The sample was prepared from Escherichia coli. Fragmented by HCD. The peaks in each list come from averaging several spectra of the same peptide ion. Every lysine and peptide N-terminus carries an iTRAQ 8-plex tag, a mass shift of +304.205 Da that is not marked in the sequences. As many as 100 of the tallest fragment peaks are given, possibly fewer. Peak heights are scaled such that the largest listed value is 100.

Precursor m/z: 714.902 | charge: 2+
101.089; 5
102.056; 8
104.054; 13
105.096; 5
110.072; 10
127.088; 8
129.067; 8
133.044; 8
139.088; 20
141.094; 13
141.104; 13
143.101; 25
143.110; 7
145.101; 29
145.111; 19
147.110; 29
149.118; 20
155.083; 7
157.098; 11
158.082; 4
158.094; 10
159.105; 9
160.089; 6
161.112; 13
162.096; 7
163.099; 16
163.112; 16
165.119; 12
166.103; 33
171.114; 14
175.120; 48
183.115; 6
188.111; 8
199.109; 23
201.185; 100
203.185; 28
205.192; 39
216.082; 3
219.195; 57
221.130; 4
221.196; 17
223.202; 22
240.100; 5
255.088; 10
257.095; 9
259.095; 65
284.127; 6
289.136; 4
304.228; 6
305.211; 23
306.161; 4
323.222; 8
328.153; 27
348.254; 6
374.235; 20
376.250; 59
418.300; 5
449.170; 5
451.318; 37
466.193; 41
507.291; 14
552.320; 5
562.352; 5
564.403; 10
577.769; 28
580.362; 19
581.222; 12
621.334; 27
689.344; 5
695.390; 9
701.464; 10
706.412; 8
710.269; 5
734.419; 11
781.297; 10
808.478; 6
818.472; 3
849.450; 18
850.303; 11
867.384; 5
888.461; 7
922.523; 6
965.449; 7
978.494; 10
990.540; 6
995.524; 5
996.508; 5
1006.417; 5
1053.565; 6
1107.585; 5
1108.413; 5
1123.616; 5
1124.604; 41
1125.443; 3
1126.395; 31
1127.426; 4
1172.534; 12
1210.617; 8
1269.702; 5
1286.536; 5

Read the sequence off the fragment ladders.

For precursor m/z 714.902 and charge 2+: neutral mass 1427.789 Da.

y series, C-terminal end first, starting from the mass of water plus a proton (19.018):
y1 451.318: +432.300 = K(+304.21)
y2 580.362: +129.044 = E
y3 695.390: +115.028 = D
y4 808.478: +113.088 = L/I
y5 922.523: +114.045 = N
y6 1053.565: +131.042 = M
From the final y ion to the whole peptide (MH+): 375.23 = A with the terminal +304.21

b series, reading in from the N-terminus, initial value a proton (1.007):
b1 376.250: +375.243 = A with the terminal +304.21
b2 507.291: +131.041 = M
b3 621.334: +114.043 = N
b4 734.419: +113.085 = L/I
b5 849.450: +115.031 = D
b6 978.494: +129.044 = E
What remains between the final b ion and the whole peptide (MH+, less water)? 432.29 = K(+304.21)

Matched to AMNLDEK, 1427.790 Da calc. The steps do not tell L from I, so the letters chosen there are not shown by the ladders.

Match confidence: near certain, 99%
Ions assigned: Imm-E (102.056); Imm-M (104.054); tag ion (305.211); a(1) (348.254); b(1) (376.250); y(1) (451.318); b(2) (507.291); y(2)-H2O (562.352); y(2) (580.362); b(3) (621.334); y(3) (695.390); b(4) (734.419); y(4) (808.478); b(5) (849.450); y(5) (922.523); b(6) (978.494); y(6) (1053.565)